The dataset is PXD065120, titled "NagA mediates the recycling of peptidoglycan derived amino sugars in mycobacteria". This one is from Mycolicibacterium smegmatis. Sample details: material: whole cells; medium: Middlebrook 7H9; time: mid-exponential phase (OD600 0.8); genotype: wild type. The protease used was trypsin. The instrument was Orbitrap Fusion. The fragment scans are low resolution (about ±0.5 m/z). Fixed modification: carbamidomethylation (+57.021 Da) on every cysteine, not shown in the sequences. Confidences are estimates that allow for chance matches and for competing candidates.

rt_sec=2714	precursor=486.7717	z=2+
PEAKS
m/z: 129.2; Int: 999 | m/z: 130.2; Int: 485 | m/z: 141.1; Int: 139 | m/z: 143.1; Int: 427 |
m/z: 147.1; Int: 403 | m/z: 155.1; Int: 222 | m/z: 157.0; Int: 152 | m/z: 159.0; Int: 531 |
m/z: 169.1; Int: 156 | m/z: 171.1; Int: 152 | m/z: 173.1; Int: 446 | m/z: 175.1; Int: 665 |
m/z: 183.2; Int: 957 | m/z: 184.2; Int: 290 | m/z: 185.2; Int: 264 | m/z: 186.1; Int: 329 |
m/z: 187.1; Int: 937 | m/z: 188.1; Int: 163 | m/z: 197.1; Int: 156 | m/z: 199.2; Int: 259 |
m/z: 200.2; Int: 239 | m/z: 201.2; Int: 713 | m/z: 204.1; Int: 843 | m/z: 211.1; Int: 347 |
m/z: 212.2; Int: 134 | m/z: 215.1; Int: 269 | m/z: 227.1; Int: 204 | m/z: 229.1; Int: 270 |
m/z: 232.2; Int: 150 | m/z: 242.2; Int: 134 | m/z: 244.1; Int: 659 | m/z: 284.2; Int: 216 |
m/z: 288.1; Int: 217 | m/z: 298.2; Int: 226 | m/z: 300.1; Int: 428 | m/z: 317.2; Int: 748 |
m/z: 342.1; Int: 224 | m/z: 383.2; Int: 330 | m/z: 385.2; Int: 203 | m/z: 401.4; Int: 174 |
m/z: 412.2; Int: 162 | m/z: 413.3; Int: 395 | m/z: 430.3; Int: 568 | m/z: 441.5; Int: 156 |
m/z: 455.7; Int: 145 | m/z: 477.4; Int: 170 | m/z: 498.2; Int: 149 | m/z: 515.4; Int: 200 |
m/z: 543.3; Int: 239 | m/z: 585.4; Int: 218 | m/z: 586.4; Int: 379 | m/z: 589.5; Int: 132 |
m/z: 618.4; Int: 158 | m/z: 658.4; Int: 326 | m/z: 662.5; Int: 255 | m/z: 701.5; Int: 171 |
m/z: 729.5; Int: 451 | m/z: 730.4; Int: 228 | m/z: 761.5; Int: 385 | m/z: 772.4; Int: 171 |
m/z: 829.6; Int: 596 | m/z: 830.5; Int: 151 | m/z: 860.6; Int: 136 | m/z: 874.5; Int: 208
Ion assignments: y1-H2O 129.2, y1 147.1, y2-H2O 186.1, y2 204.1, b3 244.1, y3 317.2, b5-H2O 412.2, y4 430.3, b6 543.3, y6 658.4, y7 729.5, y7+i 730.4
Putative IDs:
* GGEADIILGK 99%
Molecular formula: C42H73N11O15; Calculated monoisotopic mass: 971.5288 Da; Explained intensity: 28%; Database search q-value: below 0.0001; Measured neutral mass: 971.529 Da; Order taken from the database: G1-E3, D5-I6